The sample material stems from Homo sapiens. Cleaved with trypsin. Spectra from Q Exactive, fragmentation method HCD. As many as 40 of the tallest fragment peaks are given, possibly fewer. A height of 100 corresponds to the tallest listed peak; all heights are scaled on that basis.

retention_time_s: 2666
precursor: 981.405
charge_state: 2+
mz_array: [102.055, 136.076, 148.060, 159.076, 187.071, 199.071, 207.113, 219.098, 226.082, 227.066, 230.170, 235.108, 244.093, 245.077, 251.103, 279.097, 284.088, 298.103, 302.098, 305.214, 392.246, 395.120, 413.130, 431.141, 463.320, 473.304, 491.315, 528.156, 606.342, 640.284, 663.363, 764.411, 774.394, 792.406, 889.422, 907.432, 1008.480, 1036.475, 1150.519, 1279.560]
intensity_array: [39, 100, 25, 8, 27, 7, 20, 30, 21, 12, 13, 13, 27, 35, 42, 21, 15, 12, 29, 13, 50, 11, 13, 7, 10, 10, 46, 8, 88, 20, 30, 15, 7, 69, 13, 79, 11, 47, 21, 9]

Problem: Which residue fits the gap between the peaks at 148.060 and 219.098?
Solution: Taking the difference yields 71.038, in agreement with alanine (A), residue mass 71.037.

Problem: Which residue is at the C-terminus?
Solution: E = glutamate.

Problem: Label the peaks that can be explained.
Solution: y1 +E 148.06, y2 +A 219.10, b1 +(tmtpro)-S 392.25, b2 +V 491.32, b3 +D 606.34, b4 +G 663.36, b5 +E 792.41, b6 +D 907.43, b7 +E 1036.48, b8 +N 1150.52, b9 +E 1279.56, b2-H2O 473.30, b5-H2O 774.39, b6-H2O 889.42, a2 463.32, a5 764.41, a7 1008.48, int GE-CO 159.08, int GE 187.07, int YA-CO 207.11, int EN-H2O 226.08, int ED-H2O 227.07, int YA 235.11, int EN 244.09, int ED 245.08, int DY-CO 251.10, int DY 279.10, int DGE-H2O 284.09, int DGE 302.10, int GEDE 431.14, immonium E 102.06, immonium Y 136.08, intact tag 305.21

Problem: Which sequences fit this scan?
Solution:
1) (tmtpro)-SVDGEDENEGEDYAE [0.99]

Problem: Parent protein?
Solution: Eukaryotic translation initiation factor 4B (EIF4B, P23588), residues 597 to 611.

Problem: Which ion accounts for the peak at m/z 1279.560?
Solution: m/z 1279.560: b9, the first 9 residues (SVDGEDENE), charge 1+.

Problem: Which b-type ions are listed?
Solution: b1, b2, b3, b4, b5, b6, b7, b8 and b9.

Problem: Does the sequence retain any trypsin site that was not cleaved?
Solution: Zero missed sites.